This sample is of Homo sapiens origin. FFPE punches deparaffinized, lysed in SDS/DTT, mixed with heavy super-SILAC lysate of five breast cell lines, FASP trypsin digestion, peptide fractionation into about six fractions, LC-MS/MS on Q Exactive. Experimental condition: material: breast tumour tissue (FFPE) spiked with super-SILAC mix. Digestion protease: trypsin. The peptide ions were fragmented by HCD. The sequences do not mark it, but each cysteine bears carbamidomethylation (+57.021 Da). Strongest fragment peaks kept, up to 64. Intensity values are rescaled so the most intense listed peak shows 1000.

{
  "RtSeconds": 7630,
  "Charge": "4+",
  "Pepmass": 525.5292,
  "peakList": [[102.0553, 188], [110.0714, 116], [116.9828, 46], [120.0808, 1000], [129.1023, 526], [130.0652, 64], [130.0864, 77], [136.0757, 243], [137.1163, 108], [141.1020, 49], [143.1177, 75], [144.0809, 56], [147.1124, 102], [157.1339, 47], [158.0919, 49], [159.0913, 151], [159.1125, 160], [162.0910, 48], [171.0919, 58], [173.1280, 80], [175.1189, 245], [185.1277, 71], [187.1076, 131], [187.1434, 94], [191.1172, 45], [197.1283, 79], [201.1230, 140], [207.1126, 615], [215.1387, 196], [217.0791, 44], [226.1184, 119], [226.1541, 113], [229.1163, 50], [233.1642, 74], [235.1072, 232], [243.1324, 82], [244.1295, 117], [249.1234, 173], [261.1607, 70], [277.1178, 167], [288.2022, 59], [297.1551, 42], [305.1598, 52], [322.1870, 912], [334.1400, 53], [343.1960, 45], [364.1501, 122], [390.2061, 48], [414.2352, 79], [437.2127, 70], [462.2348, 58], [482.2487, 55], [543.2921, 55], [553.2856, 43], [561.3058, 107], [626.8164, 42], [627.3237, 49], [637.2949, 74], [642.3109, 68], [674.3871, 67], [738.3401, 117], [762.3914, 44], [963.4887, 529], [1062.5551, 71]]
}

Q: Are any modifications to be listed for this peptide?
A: Yes, deamidation on N16.

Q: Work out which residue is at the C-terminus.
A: Arginine, symbol R.

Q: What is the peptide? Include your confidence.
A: VSFELFADKVPKTAEN[Deamidated]FR [99%]

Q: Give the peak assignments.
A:
* 175.1189 = y1
* 322.1870 = y2
* 437.2127 = y3
* 637.2949 = y5
* 738.3401 = y6
* 963.4887 = y8
* 482.2487 = y8++
* 1062.5551 = y9
* 762.3914 = y13++
* 187.1076 = b2
* 158.0919 = y1-NH3
* 305.1598 = y2-NH3
* 159.1125 = a2
* 334.1400 = int FAD
* 343.1960 = int DKV
* 364.1501 = int SFE
* 414.2352 = int ADKV
* 462.2348 = int FADK
* 642.3109 = int PKTAEN[Deamidated]
* 102.0553 = imm. E
* 120.0808 = imm. F

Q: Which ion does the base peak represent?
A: What appears at m/z 120.0808 is imm. F, namely the immonium ion of phenylalanine.

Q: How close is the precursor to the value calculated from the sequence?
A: The error is +6.7 ppm, given a calculated m/z of 525.5257.

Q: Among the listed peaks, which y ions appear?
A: y1, y2, y3, y5, y6, y8, y9 and y13.

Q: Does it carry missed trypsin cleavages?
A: 2, C-terminal to K9 and K12.